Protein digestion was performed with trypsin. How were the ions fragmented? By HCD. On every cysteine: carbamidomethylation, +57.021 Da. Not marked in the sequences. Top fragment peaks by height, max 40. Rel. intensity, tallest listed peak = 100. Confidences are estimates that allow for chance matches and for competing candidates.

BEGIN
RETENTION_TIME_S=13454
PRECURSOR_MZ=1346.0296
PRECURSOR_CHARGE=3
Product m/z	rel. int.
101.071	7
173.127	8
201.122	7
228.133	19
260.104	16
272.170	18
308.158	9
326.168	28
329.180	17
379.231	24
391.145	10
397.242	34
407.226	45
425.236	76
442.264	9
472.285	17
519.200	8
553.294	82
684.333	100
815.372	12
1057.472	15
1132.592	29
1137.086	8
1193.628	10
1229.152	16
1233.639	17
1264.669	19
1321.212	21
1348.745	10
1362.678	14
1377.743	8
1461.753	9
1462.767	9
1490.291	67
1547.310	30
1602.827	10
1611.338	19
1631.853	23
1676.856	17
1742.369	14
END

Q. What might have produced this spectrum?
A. (-17.03)-QLTVQMMQNPQILAALQERLDGLVETPTGYIESLPR
Match confidence: 0.99

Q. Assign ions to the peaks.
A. Imm-Q = 101.071 | internal-TV-CO = 173.127 | internal-TV = 201.122 | y4-NH3 2+ = 228.133 | internal-QM = 260.104 | y2 = 272.170 | b3-H2O = 308.158 | b3 = 326.168 | internal-TVQ = 329.180 | internal-QMM = 391.145 | a4 = 397.242 | b4-H2O = 407.226 | b4 = 425.236 | internal-LTVQ = 442.264 | y4 = 472.285 | internal-QMMQ = 519.200 | b5 = 553.294 | b6 = 684.333 | b7 = 815.372 | b9 = 1057.472 | y10 = 1132.592 | y20 2+ = 1137.086 | y21 2+ = 1193.628 | y22 2+ = 1229.152 | y11 = 1233.639 | y23 2+ = 1264.669 | y24 2+ = 1321.212 | y12 = 1362.678 | y25 2+ = 1377.743 | y13 = 1461.753 | y13 M+1 = 1462.767 | y27 2+ = 1490.291 | y28 2+ = 1547.310 | y29-NH3 2+ = 1602.827 | y29 2+ = 1611.338 | y15 = 1631.853 | y30 2+ = 1676.856